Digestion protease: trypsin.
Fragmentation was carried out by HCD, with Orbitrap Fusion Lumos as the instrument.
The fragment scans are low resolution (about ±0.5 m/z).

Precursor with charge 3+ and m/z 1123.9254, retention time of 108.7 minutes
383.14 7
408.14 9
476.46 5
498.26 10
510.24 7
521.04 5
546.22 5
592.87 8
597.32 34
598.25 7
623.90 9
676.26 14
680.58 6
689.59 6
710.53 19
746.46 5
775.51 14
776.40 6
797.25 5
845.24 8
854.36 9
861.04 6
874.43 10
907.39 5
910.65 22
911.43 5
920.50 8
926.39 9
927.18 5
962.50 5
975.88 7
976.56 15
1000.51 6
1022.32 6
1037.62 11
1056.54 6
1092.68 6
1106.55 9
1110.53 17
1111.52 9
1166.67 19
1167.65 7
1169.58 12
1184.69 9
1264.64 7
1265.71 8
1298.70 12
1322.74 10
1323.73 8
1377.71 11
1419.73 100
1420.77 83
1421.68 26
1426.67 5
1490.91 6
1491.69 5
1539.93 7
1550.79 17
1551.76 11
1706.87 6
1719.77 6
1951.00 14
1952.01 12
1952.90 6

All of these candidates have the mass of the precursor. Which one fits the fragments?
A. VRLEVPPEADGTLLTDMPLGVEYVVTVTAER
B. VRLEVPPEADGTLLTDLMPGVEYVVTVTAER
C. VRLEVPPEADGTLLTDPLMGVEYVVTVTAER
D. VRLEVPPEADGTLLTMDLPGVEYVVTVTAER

Option B: VRLEVPPEADGTLLTDLMPGVEYVVTVTAER.

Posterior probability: 99%
Matched peaks:
- y6, 676.26
- y7, 775.51
- y8, 874.43
- y9, 1037.62
- y10, 1166.67
- y11, 1265.71
- y12, 1322.74
- y13, 1419.73
- y13++, 710.53
- y14, 1550.79
- b4, 498.26
- b5, 597.32
- b8, 920.50
- b10, 1106.55
- b12, 1264.64
- b13, 1377.71
- b13++, 689.59
- b14, 1490.91
- b16, 1706.87
- b16++, 854.36
- b17++, 910.65
- b18, 1951.00
- b18++, 975.88
- b12-H2O++, 623.90
- b5 M+1, 598.25
- y7 M+1, 776.40
- y10 M+1, 1167.65
- y12 M+1, 1323.73
- y13 M+1, 1420.77
- y14 M+1, 1551.76
- b18 M+1, 1952.01